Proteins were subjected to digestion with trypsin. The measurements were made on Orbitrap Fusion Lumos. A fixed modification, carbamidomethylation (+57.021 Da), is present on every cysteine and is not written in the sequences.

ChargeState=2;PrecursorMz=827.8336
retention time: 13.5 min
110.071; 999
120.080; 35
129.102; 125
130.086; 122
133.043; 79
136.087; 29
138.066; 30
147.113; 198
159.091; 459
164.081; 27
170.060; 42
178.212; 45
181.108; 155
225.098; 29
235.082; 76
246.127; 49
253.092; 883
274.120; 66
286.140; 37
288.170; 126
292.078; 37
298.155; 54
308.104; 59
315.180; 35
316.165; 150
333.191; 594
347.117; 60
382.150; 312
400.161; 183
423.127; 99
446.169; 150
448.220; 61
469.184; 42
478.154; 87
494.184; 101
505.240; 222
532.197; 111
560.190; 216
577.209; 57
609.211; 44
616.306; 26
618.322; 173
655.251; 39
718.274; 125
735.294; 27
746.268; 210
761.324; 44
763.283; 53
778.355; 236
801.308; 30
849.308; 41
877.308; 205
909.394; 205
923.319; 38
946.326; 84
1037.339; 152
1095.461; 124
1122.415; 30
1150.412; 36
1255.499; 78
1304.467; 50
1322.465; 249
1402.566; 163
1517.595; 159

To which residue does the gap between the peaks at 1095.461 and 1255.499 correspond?
Here the gap is 160.038, a match for cysteine (C) with carbamidomethylation with its residue mass of 160.031.

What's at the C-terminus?
Lysine, K.

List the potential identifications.
HDFCWMCLGDWK
Confidence: confident, 99%
Other possibilities: none in contention

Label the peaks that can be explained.
147.113 (y1), 333.191 (y2), 448.220 (y3), 505.240 (y4), 618.322 (y5), 778.355 (y6), 909.394 (y7), 1095.461 (y8), 1255.499 (y9), 1402.566 (y10), 1517.595 (y11), 253.092 (b2), 400.161 (b3), 560.190 (b4), 746.268 (b5), 877.308 (b6), 1037.339 (b7), 1150.412 (b8), 1322.465 (b10), 129.102 (y1-H2O), 130.086 (y1-NH3), 315.180 (y2-H2O), 316.165 (y2-NH3), 761.324 (y6-NH3), 235.082 (b2-H2O), 382.150 (b3-H2O), 1304.467 (b10-H2O), 225.098 (a2), 532.197 (a4), 718.274 (a5), 849.308 (a6), 246.127 (internal CL-CO), 274.120 (internal CL), 286.140 (internal LGD), 292.078 (internal MC), 308.104 (internal FC), 347.117 (internal CW), 446.169 (internal CLGD), 478.154 (internal CWM), 494.184 (internal FCW), 609.211 (internal DFCW), 110.071 (imm. H), 120.080 (imm. F), 133.043 (imm. C(cam)), 159.091 (imm. W)

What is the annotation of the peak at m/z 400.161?
m/z 400.161 is identified as b3, representing the first 3 residues (HDF), charge 1+.

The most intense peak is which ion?
m/z: 110.071 | Ion: imm. H | Description: the immonium ion of histidine

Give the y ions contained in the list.
y1, y2, y3, y4, y5, y6, y7, y8, y9, y10 and y11.